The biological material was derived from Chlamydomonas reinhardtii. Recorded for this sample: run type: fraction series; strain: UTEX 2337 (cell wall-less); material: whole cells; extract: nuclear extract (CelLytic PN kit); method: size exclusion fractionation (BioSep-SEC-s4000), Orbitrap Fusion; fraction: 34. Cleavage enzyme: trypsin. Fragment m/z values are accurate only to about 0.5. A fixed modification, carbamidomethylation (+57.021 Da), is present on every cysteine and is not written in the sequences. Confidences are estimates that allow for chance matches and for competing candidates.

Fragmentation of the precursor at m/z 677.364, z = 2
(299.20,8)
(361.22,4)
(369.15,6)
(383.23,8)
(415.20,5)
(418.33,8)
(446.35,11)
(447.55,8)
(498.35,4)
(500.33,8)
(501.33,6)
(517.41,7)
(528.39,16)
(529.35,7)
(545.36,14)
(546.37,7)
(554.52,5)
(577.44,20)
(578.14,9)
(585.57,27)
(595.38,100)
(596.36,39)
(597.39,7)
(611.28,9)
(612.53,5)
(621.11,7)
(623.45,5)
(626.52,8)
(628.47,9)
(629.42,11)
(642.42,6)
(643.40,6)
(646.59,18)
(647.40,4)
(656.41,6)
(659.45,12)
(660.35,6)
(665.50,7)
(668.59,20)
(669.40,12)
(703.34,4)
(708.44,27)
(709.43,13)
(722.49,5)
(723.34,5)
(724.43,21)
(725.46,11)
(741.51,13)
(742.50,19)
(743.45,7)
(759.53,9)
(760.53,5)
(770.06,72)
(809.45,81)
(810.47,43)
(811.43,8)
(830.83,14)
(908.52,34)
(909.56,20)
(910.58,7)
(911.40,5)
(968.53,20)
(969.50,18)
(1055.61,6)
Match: LANFVTIPDHAR
Probability: 99%
Modifications: none | Monoisotopic mass: 1352.7201 Da | Explained intensity: 59% | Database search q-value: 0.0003 | Protein match: Glycosyl transferase CAP10 domain-containing protein (CHLRE_07g329350v5, A0A2K3DJU0) | Taxon: Chlamydomonas reinhardtii | Measured neutral mass: 1352.713 Da | Residues the ladder does not order: L1-A2, H10-R12
Identified fragments: {"383.23": "y3", "498.35": "y4", "595.38": "y5", "708.44": "y6", "809.45": "y7", "908.52": "y8", "1055.61": "y9", "585.57": "y10 2+", "299.20": "b3", "446.35": "b4", "545.36": "b5", "759.53": "b7", "628.47": "b6-H2O", "629.42": "b6-NH3", "741.51": "b7-H2O", "742.50": "b7-NH3", "418.33": "a4", "517.41": "a5", "528.39": "b5-NH3 or y9 2+", "668.59": "p-H2O 2+", "546.37": "b5 iso1", "596.36": "y5 iso1", "709.43": "y6 iso1", "743.45": "b7-NH3 iso1", "760.53": "b7 iso1", "810.47": "y7 iso1", "909.56": "y8 iso1"}